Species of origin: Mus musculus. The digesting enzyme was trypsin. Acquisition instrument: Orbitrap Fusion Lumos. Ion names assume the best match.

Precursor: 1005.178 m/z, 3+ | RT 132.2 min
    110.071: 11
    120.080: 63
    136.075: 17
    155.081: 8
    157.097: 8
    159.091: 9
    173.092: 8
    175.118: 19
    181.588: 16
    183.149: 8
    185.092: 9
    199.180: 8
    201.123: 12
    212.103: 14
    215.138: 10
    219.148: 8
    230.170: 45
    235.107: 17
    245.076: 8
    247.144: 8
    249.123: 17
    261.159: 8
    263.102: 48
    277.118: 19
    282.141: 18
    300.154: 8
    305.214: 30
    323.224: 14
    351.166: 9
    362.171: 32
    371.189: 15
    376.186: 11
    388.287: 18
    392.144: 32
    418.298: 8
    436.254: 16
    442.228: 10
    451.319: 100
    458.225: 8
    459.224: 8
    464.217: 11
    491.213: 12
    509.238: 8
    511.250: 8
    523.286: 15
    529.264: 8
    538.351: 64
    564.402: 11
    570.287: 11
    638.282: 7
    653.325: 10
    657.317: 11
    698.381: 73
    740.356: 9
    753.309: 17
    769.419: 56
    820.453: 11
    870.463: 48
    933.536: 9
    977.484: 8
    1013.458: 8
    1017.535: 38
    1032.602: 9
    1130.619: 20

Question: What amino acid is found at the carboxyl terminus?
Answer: Lysine (K).

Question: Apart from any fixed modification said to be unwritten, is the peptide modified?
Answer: Yes. Present: carbamidomethylation on C22 and a TMTpro tag on K24.

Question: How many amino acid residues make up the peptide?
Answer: The peptide has 24 residues.

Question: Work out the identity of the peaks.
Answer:
ion	m/z
imm. F	120.08
internal TA-18	155.08
internal SP-28	157.10
internal TA	173.09
internal SP	185.09
internal IS	201.12
internal TL	215.14
internal VF-28	219.15
a2	235.11
internal ED	245.08
internal VF	247.14
internal FT	249.12
internal FI	261.16
b2	263.10
internal FE	277.12
internal PTT	300.15
tag ion	305.21
b3	362.17
internal PTTA	371.19
internal VFE	376.19
internal FED	392.14
internal PTTAA	442.23
y1	451.32
internal DVFE	491.21
b4	509.24
y2	538.35
internal PTTAAQ	570.29
b5	638.28
y3	698.38
b6	753.31
y4	769.42
y5	870.46
b8	1013.46
y6	1017.54
y7	1130.62

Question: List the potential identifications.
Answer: FDVFEDFISPTTAAQTLLFTAC(+57.02)SK(+304.21) (prob. 0.99)

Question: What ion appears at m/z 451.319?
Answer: At m/z 451.319 the ion is y1, which denotes the last residue (K), charge 1+.

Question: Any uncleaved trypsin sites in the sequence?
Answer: No.